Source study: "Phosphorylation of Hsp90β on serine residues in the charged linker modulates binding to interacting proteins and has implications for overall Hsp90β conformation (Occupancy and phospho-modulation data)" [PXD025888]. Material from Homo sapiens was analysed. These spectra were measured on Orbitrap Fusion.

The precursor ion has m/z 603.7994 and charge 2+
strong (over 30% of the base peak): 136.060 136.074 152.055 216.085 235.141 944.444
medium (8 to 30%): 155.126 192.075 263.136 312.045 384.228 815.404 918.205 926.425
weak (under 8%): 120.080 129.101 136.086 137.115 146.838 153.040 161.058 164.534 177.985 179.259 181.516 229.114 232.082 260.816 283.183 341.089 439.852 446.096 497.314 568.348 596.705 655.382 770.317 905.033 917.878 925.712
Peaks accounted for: 155.126 [y1], 283.183 [y2], 384.228 [y3], 497.314 [y4], 568.348 [y5], 655.382 [y6], 815.404 [y7], 944.444 [y8], 263.136 [b2], 137.115 [y1-18], 926.425 [y8-18], 235.141 [a2], 229.114 [int(VE)], 136.074 [immonium Y]
Match: YVEC[+57.0215]SALTQK[+8.0142] (very strong)
Modifications: carbamidomethylation on C4 and a heavy SILAC label on K10
Theoretical neutral mass: 1205.5842 Da
Error: +0.1 ppm
Bond coverage: 8 of 9
Measured neutral mass: 1205.584 Da
Residues whose order the peaks leave open: Y1-V2